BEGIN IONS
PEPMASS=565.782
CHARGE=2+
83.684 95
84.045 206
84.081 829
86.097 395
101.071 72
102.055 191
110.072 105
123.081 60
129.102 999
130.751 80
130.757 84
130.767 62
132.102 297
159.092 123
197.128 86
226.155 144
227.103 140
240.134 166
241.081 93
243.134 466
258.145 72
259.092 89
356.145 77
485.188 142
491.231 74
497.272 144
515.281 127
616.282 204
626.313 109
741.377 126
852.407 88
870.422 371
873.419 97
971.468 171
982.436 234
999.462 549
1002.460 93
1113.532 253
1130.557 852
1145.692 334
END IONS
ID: KEKEPEEEL (99%)
Modified residues: none; Chemical formula: C48H79N11O20; Calculated mass: 1129.5503 Da; Share of listed intensity explained: 67%; Bonds covered: 6 of 8; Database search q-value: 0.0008; From protein: Fermitin family homolog 3 (FERMT3, Q86UX7); Species: Homo sapiens; Measured neutral mass: 1129.549 Da; Order not fixed by the main ion series: K3-E4, P5-E6
Peak annotations: y_1 132.102, y_5 616.282, y_7 873.419, y_8 1002.460, b_2 258.145, b_4 515.281, b_6 741.377, b_7 870.422, b_8 999.462, y_2-H2O 243.134, b_2-H2O 240.134, b_4-H2O 497.272, b_7-H2O 852.407, b_8-NH3 982.436, b_8-H2O(2+) 491.231, a_8 971.468, prec 1130.557, internal-EPE 356.145, internal-EPEE 485.188, imm E-H2O 84.045, imm K-NH3 84.081, imm L/I 86.097, imm E 102.055

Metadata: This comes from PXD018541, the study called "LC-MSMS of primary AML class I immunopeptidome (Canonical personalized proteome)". Sampled organism(s): Homo sapiens. Conditions of this sample: material: leukemic blasts; clinical group: acute myeloid leukemia; extract: MHC class I peptides. Keep in mind that nobody digested this sample with a protease before measuring it. Spectra were acquired on Q Exactive HF.